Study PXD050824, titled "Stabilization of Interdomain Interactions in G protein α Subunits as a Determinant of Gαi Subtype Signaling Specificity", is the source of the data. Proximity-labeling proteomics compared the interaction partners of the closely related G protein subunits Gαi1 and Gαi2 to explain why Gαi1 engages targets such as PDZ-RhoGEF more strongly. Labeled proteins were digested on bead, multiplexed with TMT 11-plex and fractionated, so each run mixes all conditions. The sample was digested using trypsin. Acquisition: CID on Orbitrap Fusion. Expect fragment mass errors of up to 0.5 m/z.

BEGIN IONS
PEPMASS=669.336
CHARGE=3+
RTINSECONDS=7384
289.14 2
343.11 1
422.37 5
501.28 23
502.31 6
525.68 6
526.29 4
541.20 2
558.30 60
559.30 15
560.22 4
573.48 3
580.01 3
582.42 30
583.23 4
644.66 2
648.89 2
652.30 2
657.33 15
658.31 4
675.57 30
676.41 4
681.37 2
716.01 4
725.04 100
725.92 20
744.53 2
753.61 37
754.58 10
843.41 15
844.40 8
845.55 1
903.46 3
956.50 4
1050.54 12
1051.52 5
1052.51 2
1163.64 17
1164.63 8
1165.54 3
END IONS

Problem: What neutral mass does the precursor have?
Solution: M = (m/z − 1.00728) × 3 = 2004.986 Da.

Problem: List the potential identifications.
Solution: [TMT6plex]-TGNANTDFIWVGPDNR
Match confidence: 0.99

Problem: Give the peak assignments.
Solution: 289.14 (y2), 422.37 (y7^2), 501.28 (y4), 502.31 (b3), 525.68 (b8^2), 558.30 (y5), 559.30 (y5+i), 582.42 (b9^2), 657.33 (y6), 658.31 (y6+i), 675.57 (b10^2), 716.01 (b11-H2O^2), 725.04 (b11^2), 753.61 (b12^2), 843.41 (y7), 844.40 (y7+i), 903.46 (b7), 956.50 (y8), 1050.54 (b8), 1051.52 (b8+i), 1163.64 (b9), 1164.63 (b9+i)

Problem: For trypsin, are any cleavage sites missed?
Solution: Missed cleavages: none.

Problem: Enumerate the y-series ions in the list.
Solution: y2, y4, y5, y6, y7 and y8.